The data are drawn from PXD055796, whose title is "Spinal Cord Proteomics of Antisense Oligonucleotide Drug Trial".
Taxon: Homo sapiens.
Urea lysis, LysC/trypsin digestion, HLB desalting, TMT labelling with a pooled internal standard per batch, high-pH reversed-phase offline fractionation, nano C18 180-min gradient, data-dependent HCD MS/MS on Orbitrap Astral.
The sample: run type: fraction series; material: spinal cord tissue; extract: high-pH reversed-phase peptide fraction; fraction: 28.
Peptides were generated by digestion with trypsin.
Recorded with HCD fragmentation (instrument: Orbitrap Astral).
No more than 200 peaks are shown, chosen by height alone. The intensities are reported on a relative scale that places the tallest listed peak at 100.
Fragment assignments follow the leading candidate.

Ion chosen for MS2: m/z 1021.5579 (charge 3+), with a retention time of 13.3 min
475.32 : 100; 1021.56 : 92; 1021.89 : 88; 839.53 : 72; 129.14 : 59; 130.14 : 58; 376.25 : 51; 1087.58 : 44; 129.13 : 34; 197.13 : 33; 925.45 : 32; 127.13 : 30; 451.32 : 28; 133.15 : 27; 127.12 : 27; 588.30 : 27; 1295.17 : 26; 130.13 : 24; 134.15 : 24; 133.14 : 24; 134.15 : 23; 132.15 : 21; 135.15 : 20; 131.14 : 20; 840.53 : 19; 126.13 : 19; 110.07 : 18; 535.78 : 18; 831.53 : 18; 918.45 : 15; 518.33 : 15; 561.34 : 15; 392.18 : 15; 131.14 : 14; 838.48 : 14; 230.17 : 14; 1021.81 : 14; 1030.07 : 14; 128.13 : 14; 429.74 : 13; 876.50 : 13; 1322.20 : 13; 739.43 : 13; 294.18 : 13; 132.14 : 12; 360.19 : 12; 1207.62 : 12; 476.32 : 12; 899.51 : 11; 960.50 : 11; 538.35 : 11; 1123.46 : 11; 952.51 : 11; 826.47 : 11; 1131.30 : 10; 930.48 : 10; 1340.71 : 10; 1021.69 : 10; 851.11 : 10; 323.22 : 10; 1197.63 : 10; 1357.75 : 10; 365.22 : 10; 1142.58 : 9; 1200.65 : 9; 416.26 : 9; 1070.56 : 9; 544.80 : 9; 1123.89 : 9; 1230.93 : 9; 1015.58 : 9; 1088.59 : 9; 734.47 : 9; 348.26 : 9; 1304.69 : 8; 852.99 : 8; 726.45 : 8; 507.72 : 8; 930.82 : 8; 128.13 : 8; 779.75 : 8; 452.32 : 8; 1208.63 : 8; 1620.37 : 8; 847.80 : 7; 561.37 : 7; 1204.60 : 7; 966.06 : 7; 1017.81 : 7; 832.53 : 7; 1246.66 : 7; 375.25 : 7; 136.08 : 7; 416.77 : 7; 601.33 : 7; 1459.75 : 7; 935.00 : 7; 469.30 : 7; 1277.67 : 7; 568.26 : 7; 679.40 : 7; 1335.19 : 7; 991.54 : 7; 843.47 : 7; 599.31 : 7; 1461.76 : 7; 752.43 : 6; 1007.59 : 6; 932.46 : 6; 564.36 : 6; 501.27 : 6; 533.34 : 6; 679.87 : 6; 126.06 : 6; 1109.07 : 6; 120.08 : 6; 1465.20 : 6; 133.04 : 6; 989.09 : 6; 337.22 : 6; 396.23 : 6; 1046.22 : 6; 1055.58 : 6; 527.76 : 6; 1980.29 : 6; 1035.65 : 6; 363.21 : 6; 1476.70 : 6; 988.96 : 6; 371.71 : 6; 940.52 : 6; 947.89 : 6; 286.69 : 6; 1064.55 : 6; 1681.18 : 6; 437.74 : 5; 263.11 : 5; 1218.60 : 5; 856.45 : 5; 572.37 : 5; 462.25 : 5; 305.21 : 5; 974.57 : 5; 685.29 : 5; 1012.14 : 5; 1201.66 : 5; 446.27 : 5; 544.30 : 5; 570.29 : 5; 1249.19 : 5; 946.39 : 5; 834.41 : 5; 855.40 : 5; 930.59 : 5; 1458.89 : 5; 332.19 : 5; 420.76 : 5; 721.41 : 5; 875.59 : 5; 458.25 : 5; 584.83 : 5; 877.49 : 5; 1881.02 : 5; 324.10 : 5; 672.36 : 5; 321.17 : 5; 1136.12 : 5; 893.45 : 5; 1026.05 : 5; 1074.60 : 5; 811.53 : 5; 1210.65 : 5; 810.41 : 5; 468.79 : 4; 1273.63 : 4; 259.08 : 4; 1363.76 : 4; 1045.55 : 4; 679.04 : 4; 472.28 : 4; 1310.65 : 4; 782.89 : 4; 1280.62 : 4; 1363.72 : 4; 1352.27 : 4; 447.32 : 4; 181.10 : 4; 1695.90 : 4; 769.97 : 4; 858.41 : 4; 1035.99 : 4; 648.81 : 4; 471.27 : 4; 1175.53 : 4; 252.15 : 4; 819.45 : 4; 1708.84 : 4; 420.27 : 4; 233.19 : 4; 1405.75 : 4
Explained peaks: 475.32 = b(2); 1021.56 = precursor^3+; 1021.89 = precursor^3+ iso1; 839.53 = b(6); 129.14 = reporter; 130.14 = reporter; 376.25 = b(1); 1087.58 = y(7); 129.13 = reporter; 127.13 = reporter; 451.32 = y(1); 133.15 = reporter; 127.12 = reporter; 588.30 = internal PVYLD; 130.13 = reporter; 134.15 = reporter; 133.14 = reporter; 134.15 = reporter; 132.15 = reporter; 135.15 = reporter; 131.14 = reporter; 840.53 = b(6) iso1; 126.13 = reporter; 110.07 = immonium H; 535.78 = y(7)-17^2+; 561.34 = internal PPGLPV; 392.18 = internal YLD; 131.14 = reporter; 128.13 = reporter; 429.74 = y(5)-18^2+; 876.50 = y(5); 739.43 = y(4); 294.18 = internal VPP; 132.14 = reporter; 360.19 = internal PVY; 476.32 = b(2) iso1; 538.35 = y(2); 1197.63 = y(18)^2+; 365.22 = internal PPGL; 1200.65 = y(8); 1070.56 = y(7)-17; 1088.59 = y(7) iso1; 348.26 = a(1); 726.45 = b(5); 128.13 = reporter; 452.32 = y(1) iso1; 136.08 = immonium Y; 1335.19 = y(21)-18^2+; 133.04 = immonium C(cam); 1035.65 = b(8); 572.37 = b(3); 462.25 = internal IPNH; 305.21 = whole tag; 1201.66 = y(8) iso1; 544.30 = y(7)^2+; 721.41 = y(4)-18; 811.53 = a(6); 810.41 = y(11)-17^2+; 1363.72 = y(9); 447.32 = a(2)
Putative IDs:
  [TMTpro]-AVPPGLPVYLDLC[Carbamidomethyl]YIPNHSNSK[TMTpro] (almost certain, 99%)
PTMs: a TMTpro tag on the N-terminus, carbamidomethylation on C13 and a TMTpro tag on K22; Chemical formula: C128[13C]14H222N30[15N]4O38S; Theoretical neutral mass: 3061.6556 Da; Error: -1.2 ppm; Share of listed intensity explained: 56%; Taxon: Homo sapiens; Neutral mass: 3061.652 Da; Cleavage: one end was not made by the enzyme